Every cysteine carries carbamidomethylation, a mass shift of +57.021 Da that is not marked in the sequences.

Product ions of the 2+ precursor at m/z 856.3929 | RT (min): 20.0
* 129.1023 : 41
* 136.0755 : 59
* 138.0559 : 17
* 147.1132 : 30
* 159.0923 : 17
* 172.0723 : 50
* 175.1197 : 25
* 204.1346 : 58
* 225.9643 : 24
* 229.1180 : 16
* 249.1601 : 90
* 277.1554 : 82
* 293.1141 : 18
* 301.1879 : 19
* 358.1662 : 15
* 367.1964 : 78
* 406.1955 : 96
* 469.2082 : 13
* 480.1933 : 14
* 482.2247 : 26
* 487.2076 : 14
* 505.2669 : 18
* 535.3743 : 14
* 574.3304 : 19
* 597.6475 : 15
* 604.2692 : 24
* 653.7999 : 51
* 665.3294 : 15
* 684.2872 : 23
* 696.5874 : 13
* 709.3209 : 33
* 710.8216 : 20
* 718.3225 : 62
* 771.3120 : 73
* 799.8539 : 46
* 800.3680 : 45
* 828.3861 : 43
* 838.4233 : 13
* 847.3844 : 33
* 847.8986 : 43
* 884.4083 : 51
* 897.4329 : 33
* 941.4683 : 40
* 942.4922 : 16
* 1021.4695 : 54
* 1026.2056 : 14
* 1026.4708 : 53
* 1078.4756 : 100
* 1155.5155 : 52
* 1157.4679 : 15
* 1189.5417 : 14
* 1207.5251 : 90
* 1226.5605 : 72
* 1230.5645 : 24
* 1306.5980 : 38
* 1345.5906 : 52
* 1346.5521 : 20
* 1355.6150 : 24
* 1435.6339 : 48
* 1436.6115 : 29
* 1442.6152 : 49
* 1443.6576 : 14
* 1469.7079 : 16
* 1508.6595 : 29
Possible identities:
#1 LYEVEGHLSSDDYGK (secure, 99%)
PTMs: none
Calculated mass: 1710.7737 Da
Precursor mass error: -1.4 ppm
Share of listed intensity explained: 65%
Cleavages seen: 13 of 14
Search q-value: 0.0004
Measured neutral mass: 1710.771 Da
Identified fragments: y1 147.1132, y2 204.1346, y3 367.1964, y4 482.2247, y6 684.2872, y7 771.3120, y8 884.4083, y9 1021.4695, y10 1078.4756, y11 1207.5251, y11²⁺ 604.2692, y12 1306.5980, y12²⁺ 653.7999, y13 1435.6339, y13²⁺ 718.3225, y14²⁺ 799.8539, b2 277.1554, b3 406.1955, b4 505.2669, b7 828.3861, b8 941.4683, b11 1230.5645, b12 1345.5906, b13 1508.6595, y1-H2O 129.1023, y13-H2O²⁺ 709.3209, a2 249.1601, precursor-H2O²⁺ 847.3844, internal EV 229.1180, internal YE 293.1141, imm. Y 136.0755

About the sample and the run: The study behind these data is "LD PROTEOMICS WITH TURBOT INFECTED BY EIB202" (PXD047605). Sampled organism(s): Scophthalmus maximus. Sample conditions: material: liver lipid droplets; time: 48 hours post-injection; treatment: PBS injection (control). Protease: trypsin. Note that the data were acquired on Q Exactive HF with HCD fragmentation.